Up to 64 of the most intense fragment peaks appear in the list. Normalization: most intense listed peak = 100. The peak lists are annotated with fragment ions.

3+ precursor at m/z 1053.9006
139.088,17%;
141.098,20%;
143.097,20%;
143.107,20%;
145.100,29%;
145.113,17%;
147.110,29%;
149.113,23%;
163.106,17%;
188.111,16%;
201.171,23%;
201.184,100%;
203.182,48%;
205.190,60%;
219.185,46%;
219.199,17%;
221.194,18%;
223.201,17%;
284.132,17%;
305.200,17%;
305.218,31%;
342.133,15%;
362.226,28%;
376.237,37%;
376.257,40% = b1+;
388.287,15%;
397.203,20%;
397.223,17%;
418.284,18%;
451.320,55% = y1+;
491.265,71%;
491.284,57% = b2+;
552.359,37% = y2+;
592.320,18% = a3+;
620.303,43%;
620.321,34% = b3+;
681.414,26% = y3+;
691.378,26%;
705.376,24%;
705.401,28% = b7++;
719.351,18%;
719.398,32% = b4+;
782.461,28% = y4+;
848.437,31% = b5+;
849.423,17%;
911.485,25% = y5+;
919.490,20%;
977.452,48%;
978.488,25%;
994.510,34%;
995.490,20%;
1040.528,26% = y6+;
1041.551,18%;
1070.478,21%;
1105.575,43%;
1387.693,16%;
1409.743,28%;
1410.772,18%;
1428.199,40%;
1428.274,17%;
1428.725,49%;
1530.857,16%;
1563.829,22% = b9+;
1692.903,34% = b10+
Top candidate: [iTRAQ8plex]-ADEVEEK[iTRAQ8plex]PGELSQVEETETK[iTRAQ8plex] (confidence 99%)
Modifications: an iTRAQ 8-plex tag on the N-terminus, an iTRAQ 8-plex tag on K7 and an iTRAQ 8-plex tag on K20
Chemical formula: C114[13C]21H223N32[15N]3O50
Explained intensity: 27%
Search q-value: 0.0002
Source protein: Uncharacterized protein (Ahy_A09g045038, A0A445BLD8)
Residues: 500-519
Observed mass: 3158.680 Da

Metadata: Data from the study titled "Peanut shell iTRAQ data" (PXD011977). The biological material was derived from Arachis hypogaea. Digestion protease: trypsin. MS/MS acquired on TripleTOF 5600.